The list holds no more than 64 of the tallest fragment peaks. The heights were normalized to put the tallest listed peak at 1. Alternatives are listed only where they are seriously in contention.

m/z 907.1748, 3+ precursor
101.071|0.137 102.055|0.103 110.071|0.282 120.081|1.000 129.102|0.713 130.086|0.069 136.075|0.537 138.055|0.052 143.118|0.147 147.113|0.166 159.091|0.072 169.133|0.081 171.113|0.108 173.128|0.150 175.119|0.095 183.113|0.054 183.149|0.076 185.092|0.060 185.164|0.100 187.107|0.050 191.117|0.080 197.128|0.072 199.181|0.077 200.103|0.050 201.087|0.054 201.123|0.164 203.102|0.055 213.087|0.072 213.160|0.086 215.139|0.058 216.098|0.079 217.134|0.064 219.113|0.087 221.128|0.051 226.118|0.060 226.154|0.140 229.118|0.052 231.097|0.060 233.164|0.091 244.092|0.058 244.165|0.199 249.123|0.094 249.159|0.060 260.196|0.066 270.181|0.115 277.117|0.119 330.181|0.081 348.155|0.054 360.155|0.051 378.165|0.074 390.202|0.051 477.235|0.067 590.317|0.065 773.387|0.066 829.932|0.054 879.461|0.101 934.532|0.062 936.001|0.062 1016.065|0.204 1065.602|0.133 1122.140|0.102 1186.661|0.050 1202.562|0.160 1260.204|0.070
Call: VTFELVYEELLARHLGAYELLLK
Conf.: high
Protein's organism: Bos taurus
Assigned peaks: [(102.055, "imm(E)"), (110.071, "imm(H)"), (120.081, "imm(F)"), (129.102, "y1-H2O"), (130.086, "y1-NH3"), (136.075, "imm(Y)"), (143.118, "LG-CO internal"), (147.113, "y1"), (171.113, "LG internal"), (173.128, "a2"), (183.113, "b2-H2O"), (185.164, "LV-CO internal"), (201.123, "b2"), (213.160, "LV internal"), (221.128, "TF-CO internal"), (249.123, "TF internal"), (260.196, "y2"), (277.117, "FE internal"), (330.181, "b3-H2O"), (360.155, "TFE-H2O internal"), (378.165, "TFE internal"), (390.202, "FEL internal"), (477.235, "b4"), (590.317, "b5"), (934.532, "y16++"), (936.001, "b16++"), (1016.065, "y17++"), (1065.602, "y18++"), (1122.140, "y19++"), (1186.661, "y20++"), (1260.204, "y21++")]

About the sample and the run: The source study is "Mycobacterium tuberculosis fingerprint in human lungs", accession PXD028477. Species in the dataset: Homo sapiens and Mycobacterium tuberculosis H37Rv. Sample details: material: exhaled breath condensate; extract: total protein, trypsin digest. Proteolytic enzyme: trypsin. Data were collected on Q Exactive HF-X.